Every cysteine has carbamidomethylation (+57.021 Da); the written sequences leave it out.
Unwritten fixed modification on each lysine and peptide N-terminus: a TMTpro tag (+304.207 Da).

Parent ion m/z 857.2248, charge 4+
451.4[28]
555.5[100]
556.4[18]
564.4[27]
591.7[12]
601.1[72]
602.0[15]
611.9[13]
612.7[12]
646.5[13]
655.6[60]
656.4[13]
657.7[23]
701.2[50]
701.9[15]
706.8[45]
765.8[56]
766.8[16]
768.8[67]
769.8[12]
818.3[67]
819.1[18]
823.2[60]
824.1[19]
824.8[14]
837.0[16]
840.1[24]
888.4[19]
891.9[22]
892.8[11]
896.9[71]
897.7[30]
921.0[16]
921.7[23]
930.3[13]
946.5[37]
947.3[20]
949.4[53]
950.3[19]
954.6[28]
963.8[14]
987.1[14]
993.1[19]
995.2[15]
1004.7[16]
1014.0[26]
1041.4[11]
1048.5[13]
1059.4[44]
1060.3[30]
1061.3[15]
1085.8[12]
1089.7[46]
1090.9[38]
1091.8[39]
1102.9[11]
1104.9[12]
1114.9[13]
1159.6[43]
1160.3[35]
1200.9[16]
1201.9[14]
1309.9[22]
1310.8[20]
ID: RVTFGEDLSPEVFDESLPANTPLRK
Posterior probability: 0.90
Alternatives: -
PTMs: only the fixed ones
Calculated monoisotopic mass: 3424.8488 Da
Cleavages seen: 11 of 24
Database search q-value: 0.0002
Protein: Cell division cycle-associated protein 2 (CDCA2, Q69YH5)
Species: Homo sapiens
Peak identities: {"451.4": "y1", "555.5": "b7++", "601.1": "y8++", "611.9": "b8++", "655.6": "b9++", "657.7": "y9++", "701.2": "y10++", "706.8": "y16+++", "768.8": "b11++", "818.3": "b12++", "823.2": "y12++", "891.9": "b13++", "896.9": "y13++", "946.5": "y14++", "949.4": "b14++", "1004.7": "b15-H2O++", "1014.0": "b15++", "1059.4": "y16++", "1102.9": "y17++", "1159.6": "y18++", "1200.9": "y8", "1201.9": "y8 M+1", "1309.9": "y21++ or b9"}

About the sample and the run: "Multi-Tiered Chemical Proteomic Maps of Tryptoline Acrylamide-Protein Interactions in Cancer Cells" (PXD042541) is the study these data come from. Organism: Homo sapiens. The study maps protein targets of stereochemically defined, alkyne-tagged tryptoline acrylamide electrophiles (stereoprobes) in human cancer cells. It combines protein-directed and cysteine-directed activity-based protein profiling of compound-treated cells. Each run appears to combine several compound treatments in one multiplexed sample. Sample details: strain: Ramos; material: cells. The peptides come from proteins digested with trypsin. Ions fragmented via CID. MS2 resolution: low (0.5 m/z tolerance).